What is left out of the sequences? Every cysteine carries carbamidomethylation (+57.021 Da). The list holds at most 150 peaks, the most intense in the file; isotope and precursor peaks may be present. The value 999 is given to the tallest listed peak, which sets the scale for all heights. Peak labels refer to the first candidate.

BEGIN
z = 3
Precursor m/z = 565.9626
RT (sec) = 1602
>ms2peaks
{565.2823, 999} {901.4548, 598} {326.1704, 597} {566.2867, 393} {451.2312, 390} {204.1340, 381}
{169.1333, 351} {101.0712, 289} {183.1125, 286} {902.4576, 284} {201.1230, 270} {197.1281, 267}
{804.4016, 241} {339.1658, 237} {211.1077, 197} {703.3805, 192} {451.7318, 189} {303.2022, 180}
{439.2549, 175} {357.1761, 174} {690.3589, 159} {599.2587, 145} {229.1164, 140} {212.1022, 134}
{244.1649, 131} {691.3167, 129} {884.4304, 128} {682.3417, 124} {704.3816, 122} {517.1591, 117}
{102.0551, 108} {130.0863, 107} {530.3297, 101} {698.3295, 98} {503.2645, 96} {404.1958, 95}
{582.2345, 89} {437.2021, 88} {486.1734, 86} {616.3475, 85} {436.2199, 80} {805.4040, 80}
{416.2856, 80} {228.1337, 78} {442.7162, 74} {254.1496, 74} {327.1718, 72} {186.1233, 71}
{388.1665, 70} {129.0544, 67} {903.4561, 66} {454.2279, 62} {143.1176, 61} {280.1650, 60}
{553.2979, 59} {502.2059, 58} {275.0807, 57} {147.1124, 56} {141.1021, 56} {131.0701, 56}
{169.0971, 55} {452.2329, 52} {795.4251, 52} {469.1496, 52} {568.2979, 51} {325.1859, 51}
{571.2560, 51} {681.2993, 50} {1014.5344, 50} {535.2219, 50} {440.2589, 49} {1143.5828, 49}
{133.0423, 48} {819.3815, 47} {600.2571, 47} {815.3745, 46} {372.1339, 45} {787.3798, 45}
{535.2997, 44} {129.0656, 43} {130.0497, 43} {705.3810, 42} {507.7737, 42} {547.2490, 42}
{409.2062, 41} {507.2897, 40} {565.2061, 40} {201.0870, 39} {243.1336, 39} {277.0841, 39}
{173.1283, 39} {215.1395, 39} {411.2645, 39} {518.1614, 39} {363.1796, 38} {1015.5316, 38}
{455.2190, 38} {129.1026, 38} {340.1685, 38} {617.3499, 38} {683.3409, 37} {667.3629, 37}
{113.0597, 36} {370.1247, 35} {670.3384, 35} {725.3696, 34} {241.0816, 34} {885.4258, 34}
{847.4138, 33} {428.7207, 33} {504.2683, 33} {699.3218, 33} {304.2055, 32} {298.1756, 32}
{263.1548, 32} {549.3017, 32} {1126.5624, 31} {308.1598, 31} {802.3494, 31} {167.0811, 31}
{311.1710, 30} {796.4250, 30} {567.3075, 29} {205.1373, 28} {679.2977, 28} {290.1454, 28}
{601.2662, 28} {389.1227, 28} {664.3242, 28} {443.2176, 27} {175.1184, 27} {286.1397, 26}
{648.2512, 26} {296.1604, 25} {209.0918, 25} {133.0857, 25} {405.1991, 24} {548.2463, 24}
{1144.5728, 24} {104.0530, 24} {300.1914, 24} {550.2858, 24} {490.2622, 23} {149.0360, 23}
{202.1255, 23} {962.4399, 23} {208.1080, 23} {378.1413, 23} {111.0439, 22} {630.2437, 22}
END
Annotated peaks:
204.1340,y2
303.2022,y3
416.2856,y4
530.3297,y5
690.3589,y6
804.4016,y7
901.4548,y8
451.2312,y8(2+)
1014.5344,y9
507.7737,y9(2+)
1143.5828,y10
229.1164,b2
357.1761,b3
454.2279,b4
553.2979,b5
682.3417,b6
795.4251,b7
186.1233,y2-H2O
787.3798,y7-NH3
884.4304,y8-NH3
442.7162,y8-NH3(2+)
1126.5624,y10-NH3
211.1077,b2-H2O
339.1658,b3-H2O
436.2199,b4-H2O
437.2021,b4-NH3
664.3242,b6-H2O
102.0551,a1
201.1230,a2
169.1333,int(PV-CO)
197.1281,int(PV)
212.1022,int(PN)
215.1395,int(EL-CO)
228.1337,int(VQ)
243.1336,int(EL)
275.0807,int(NC)
308.1598,int(PVE-H2O)
325.1859,int(VQP)
326.1704,int(PVE)
372.1339,int(PNC)
388.1665,int(CNL)
389.1227,int(NCN)
439.2549,int(PVEL)
486.1734,int(PNCN)
502.2059,int(NCNL)
599.2587,int(PNCNL)
698.3295,int(PNCNLV)
101.0712,imm(Q)
133.0423,imm(C(cam))
202.1255,a2+i
205.1373,y2+i
304.2055,y3+i
327.1718,int(PVE)+i
340.1685,b3-H2O+i
440.2589,int(PVEL)+i
443.2176,y8-NH3(2+)+i
451.7318,y8(2+)+i
452.2329,y8(2+)+2i
600.2571,int(PNCNL)+i
601.2662,int(PNCNL)+2i
683.3409,b6+i
796.4250,b7+i
805.4040,y7+i
885.4258,y8-NH3+i
902.4576,y8+i
903.4561,y8+2i
1015.5316,y9+i
Proposed peptide: EVQPVELPNCNLVKG
Estimated probability: 99%
Modified residues: only the fixed ones
Backbone bonds with an ion: 12 of 14
Species: Homo sapiens
Order taken from the database: E1-V2, K14-G15
Another precursor seems to contribute: EEEM[+15.9949]LENVSLVCPK, 3+, precursor 564.93. Ions: y1 147.1124, y2 244.1649, y3 404.1958, y4 503.2645, y5 616.3475, b5 648.2512, y6 703.3805

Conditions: Sample origin: Homo sapiens. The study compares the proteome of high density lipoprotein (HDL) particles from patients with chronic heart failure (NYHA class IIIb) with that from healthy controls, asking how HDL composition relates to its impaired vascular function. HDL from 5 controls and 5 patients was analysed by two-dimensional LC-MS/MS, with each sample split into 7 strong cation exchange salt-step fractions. The sample: material: high density lipoprotein (HDL) particles; clinical group: healthy control; fraction: SCX salt step 2 mM; method: 2D SCX/RP LC-MS/MS, Q Exactive. Spectra were acquired by HCD fragmentation.